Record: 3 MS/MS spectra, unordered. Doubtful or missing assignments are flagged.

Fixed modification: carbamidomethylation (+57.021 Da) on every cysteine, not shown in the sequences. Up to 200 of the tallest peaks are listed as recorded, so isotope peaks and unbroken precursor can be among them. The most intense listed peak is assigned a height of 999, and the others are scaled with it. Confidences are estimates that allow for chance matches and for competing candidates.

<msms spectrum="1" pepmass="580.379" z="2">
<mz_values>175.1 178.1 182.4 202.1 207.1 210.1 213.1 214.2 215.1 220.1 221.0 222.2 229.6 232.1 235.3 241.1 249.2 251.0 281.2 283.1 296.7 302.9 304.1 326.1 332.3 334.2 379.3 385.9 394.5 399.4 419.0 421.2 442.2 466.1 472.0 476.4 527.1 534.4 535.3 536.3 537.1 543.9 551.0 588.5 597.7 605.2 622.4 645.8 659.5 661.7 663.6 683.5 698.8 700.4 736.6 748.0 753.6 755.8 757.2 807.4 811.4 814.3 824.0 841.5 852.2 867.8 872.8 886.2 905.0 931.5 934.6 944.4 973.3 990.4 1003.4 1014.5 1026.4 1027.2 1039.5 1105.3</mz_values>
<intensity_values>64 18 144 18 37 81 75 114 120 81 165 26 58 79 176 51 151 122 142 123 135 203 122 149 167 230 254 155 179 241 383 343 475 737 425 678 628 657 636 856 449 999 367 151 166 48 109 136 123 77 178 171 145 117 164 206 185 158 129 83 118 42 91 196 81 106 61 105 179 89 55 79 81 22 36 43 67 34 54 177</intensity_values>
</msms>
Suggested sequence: unidentified
Precursor neutral mass: 1158.743 Da

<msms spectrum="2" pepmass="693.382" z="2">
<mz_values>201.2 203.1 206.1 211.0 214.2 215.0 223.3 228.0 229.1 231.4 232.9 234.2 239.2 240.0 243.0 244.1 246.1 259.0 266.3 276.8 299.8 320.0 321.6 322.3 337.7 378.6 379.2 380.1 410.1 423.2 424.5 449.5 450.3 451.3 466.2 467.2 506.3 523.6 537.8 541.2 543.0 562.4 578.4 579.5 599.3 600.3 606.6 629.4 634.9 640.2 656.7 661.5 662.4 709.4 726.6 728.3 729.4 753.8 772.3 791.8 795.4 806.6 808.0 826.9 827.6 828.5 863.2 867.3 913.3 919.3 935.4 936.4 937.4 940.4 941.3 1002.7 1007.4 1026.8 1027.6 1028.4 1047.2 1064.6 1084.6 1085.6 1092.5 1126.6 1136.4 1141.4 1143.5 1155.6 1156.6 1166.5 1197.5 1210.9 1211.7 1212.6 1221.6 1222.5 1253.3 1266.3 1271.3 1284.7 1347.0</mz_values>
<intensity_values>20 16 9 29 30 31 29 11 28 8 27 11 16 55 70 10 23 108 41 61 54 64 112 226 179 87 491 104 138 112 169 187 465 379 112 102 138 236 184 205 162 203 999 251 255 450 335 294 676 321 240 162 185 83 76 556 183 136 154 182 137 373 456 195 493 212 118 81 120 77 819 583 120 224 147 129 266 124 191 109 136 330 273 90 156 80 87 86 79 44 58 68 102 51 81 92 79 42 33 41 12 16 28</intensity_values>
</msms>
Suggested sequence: not identified
Precursor neutral mass: 1384.749 Da

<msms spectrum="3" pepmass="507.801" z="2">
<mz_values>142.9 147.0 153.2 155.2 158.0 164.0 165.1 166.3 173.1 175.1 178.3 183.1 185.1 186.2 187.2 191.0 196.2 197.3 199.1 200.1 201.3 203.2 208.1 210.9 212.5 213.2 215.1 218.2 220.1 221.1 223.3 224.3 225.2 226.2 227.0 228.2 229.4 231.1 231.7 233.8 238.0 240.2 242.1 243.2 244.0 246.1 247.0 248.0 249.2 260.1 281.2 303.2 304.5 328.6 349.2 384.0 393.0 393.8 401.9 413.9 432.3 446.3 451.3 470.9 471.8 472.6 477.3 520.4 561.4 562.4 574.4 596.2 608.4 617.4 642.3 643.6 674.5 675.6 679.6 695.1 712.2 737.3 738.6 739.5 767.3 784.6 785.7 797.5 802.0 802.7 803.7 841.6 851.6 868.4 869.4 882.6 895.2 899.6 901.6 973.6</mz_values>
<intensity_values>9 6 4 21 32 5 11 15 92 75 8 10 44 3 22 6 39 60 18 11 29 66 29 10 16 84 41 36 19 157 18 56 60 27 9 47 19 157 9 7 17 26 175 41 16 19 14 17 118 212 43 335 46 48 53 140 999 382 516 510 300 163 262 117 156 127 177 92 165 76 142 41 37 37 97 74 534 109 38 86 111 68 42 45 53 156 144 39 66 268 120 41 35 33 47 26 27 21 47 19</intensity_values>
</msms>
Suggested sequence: LVQLEEKR
Est. probability: 95%
Modifications: none
Molecular formula: C44H79N13O14
Monoisotopic mass: 1013.5869 Da
Bonds covered: 7 of 7
Precursor neutral mass: 1013.587 Da
Order taken from the database: none
Peak assignments: 175.1 = y1, 185.1 = a2, 213.2 = b2, 303.2 = y2, 393.0 = y6-H2O^2+, 401.9 = y6^2+, 432.3 = y3, 451.3 = y7^2+, 561.4 = y4, 562.4 = y4 isotope, 674.5 = y5, 675.6 = y5 isotope, 712.2 = b6, 784.6 = y6-H2O, 802.7 = y6, 803.7 = y6 isotope, 901.6 = y7

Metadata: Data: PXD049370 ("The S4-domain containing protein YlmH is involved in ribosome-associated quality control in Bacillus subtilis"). Biological source: Bacillus subtilis subsp. subtilis str. 168. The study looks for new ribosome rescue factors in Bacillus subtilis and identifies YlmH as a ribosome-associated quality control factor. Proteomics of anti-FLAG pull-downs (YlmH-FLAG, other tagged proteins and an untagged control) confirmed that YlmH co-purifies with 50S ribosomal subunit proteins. Enzymatic digestion was performed using trypsin. Acquired on Q Exactive Plus. Fragment tolerance: 0.5 m/z.